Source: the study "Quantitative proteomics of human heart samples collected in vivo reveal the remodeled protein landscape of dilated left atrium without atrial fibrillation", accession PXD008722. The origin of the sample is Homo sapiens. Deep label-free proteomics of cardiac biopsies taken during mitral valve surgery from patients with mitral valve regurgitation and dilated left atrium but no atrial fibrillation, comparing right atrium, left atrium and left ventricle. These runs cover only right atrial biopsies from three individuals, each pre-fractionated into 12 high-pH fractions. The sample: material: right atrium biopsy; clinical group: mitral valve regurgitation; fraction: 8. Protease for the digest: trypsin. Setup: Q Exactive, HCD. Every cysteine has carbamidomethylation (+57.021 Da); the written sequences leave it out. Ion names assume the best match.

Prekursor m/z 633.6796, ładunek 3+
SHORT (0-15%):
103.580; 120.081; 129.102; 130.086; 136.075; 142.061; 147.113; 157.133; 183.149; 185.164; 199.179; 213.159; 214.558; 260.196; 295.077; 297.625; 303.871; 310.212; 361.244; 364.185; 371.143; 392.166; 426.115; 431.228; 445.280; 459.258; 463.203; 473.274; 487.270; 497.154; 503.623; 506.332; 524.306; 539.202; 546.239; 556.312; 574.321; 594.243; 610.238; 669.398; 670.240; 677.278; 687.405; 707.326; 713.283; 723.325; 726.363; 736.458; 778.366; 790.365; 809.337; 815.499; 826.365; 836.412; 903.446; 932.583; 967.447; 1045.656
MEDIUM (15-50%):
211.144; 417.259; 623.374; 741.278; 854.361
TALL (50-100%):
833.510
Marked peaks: 147.11 = y1 +K, 260.20 = y2 +I, 361.24 = y3 +T, 524.31 = y4 +Y, 623.37 = y5 +V, 736.46 = y6 +L, 833.51 = y7 +P, 417.26 = y7++, 932.58 = y8 +V, 1045.66 = y9 +L, 392.17 = b3 +MLM(ox), 539.20 = b4 +M(ox), 670.24 = b5 +M, 741.28 = b6 +A, 854.36 = b7 +L, 967.45 = b8 +L, 129.10 = y1-H2O, 130.09 = y1-NH3, 815.50 = y7-H2O, 677.28 = b6-CH4SO, 790.37 = b7-CH4SO, 903.45 = b8-CH4SO, 713.28 = a6, 826.37 = a7, 183.15 = int. PL-CO, 185.16 = int. LV-CO, 211.14 = int. PL, 213.16 = int. LV, 295.08 = int. M(ox)M(ox), 310.21 = int. LVP, 364.19 = int. VYT, 426.12 = int. M(ox)M(ox)M, 463.20 = int. M(ox)MAL, 473.27 = int. PLVY, 497.15 = int. M(ox)M(ox)MA, 574.32 = int. PLVYT, 687.41 = int. PLVYTI, 136.08 = immonium Y
Possible peptides:
* MLM(ox)M(ox)MALLVPLVYTIK (tentative)
* M(ox)LMM(ox)MALLVPLVYTIK (tentative)
The site of the modification is ambiguous.
Source protein: Cytochrome c1, heme protein, mitochondrial (CYC1, P08574); Location: 292-307; Organism: Homo sapiens; Precursor neutral mass: 1898.017 Da